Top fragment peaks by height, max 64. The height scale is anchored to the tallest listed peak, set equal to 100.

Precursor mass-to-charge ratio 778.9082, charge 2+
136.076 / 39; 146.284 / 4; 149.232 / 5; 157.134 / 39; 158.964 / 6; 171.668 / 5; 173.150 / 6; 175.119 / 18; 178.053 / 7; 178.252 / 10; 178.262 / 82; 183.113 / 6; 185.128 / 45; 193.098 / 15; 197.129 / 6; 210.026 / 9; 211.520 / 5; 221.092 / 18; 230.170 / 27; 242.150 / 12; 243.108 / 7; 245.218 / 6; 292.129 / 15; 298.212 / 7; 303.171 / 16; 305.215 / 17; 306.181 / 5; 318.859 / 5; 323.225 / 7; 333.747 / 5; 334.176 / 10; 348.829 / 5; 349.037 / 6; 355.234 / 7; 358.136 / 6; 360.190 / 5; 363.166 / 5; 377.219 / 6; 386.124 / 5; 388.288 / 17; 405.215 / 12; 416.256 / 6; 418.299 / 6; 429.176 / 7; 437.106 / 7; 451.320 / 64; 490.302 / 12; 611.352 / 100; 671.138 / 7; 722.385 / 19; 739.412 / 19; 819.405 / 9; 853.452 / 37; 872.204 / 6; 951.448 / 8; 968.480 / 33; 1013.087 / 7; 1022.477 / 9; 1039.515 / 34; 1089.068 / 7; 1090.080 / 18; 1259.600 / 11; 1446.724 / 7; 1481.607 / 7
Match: ALLGYADNQC[Carbamidomethyl]K[TMTpro]
Match confidence: 99%
Mods: carbamidomethylation on C10 and a TMTpro tag on K11; Elemental formula: C61[13C]7H110N16[15N]2O21S; Theoretical neutral mass: 1555.7989 Da; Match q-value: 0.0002; From protein: Glyoxalase domain-containing protein 4 (Glod4, Q9CPV4); Precursor neutral mass: 1555.802 Da
Peak assignments:
136.076 / 39 "immonium Y"; 146.284 / 4 "n/a"; 149.232 / 5 "n/a"; 157.134 / 39 "a2"; 158.964 / 6 "n/a"; 171.668 / 5 "n/a"; 173.150 / 6 "n/a"; 175.119 / 18 "n/a"; 178.053 / 7 "n/a"; 178.252 / 10 "n/a"; 178.262 / 82 "n/a"; 183.113 / 6 "n/a"; 185.128 / 45 "b2"; 193.098 / 15 "internal GY-CO"; 197.129 / 6 "n/a"; 210.026 / 9 "n/a"; 211.520 / 5 "n/a"; 221.092 / 18 "internal GY"; 230.170 / 27 "n/a"; 242.150 / 12 "n/a"; 243.108 / 7 "internal NQ"; 245.218 / 6 "n/a"; 292.129 / 15 "internal GYA"; 298.212 / 7 "b3"; 303.171 / 16 "n/a"; 305.215 / 17 "tag ion"; 306.181 / 5 "n/a"; 318.859 / 5 "n/a"; 323.225 / 7 "n/a"; 333.747 / 5 "n/a"; 334.176 / 10 "internal LGY"; 348.829 / 5 "n/a"; 349.037 / 6 "n/a"; 355.234 / 7 "b4"; 358.136 / 6 "internal DNQ"; 360.190 / 5 "n/a"; 363.166 / 5 "n/a"; 377.219 / 6 "n/a"; 386.124 / 5 "n/a"; 388.288 / 17 "n/a"; 405.215 / 12 "internal LGYA"; 416.256 / 6 "n/a"; 418.299 / 6 "n/a"; 429.176 / 7 "internal ADNQ"; 437.106 / 7 "n/a"; 451.320 / 64 "y1"; 490.302 / 12 "n/a"; 611.352 / 100 "y2"; 671.138 / 7 "n/a"; 722.385 / 19 "y3-NH3"; 739.412 / 19 "y3"; 819.405 / 9 "n/a"; 853.452 / 37 "y4"; 872.204 / 6 "n/a"; 951.448 / 8 "y5-NH3"; 968.480 / 33 "y5"; 1013.087 / 7 "n/a"; 1022.477 / 9 "n/a"; 1039.515 / 34 "y6"; 1089.068 / 7 "n/a"; 1090.080 / 18 "n/a"; 1259.600 / 11 "y8"; 1446.724 / 7 "n/a"; 1481.607 / 7 "n/a"

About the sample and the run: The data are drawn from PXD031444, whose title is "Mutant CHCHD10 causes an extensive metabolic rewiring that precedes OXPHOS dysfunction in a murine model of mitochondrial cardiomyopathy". Sample source (organism): Mus musculus. Experimental condition: material: heart. The proteins were cleaved with trypsin. The instrument in this experiment was Orbitrap Fusion Lumos; ions were fragmented by HCD.